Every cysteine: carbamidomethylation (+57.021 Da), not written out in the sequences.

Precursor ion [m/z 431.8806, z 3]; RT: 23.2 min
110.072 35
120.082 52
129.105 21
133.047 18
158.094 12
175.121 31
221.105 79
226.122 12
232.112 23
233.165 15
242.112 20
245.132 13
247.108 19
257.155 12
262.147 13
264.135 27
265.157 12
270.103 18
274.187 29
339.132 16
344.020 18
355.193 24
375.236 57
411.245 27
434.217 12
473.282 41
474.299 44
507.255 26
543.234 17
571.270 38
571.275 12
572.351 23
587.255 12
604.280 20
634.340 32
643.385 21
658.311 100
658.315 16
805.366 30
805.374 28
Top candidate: IDTACVCVLSR
Assignment confidence: confident
Modifications: only the fixed ones
Theoretical neutral mass: 1292.6217 Da
Precursor mass error: -1.3 ppm
Share of listed intensity explained: 19%
Bonds covered: 5 of 10
Protein match: Beta-nerve growth factor (NGF, A0A384V8Y9)
Taxon: Oryctolagus cuniculus
Measured neutral mass: 1292.620 Da
Order taken from the database: I1-V6
Assigned peaks:
110.072 35 unassigned
120.082 52 unassigned
129.105 21 unassigned
133.047 18 unassigned
158.094 12 y(1)-NH3
175.121 31 y(1)
221.105 79 unassigned
226.122 12 unassigned
232.112 23 unassigned
233.165 15 unassigned
242.112 20 unassigned
245.132 13 unassigned
247.108 19 unassigned
257.155 12 unassigned
262.147 13 y(2)
264.135 27 unassigned
265.157 12 unassigned
270.103 18 unassigned
274.187 29 unassigned
339.132 16 unassigned
344.020 18 unassigned
355.193 24 unassigned
375.236 57 y(3)
411.245 27 unassigned
434.217 12 unassigned
473.282 41 unassigned
474.299 44 y(4)
507.255 26 unassigned
543.234 17 b(5)-H2O
571.270 38 unassigned
571.275 12 unassigned
572.351 23 unassigned
587.255 12 unassigned
604.280 20 unassigned
634.340 32 y(5)
643.385 21 unassigned
658.311 100 unassigned
658.315 16 unassigned
805.366 30 unassigned
805.374 28 unassigned

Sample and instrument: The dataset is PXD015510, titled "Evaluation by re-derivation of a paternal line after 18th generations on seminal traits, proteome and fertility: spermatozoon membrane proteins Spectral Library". The biological source of the sample is Oryctolagus cuniculus cuniculus. Pooled sperm membrane protein extracts resolved by 1D SDS-PAGE, 5 gel slices in-gel trypsin digested; nanoLC C18 30-min gradient on TripleTOF 5600, data-dependent acquisition for SWATH spectral library. Sample conditions: strain: paternal line R; material: spermatozoa. Cleavage enzyme: trypsin. The instrument used was TripleTOF 5600.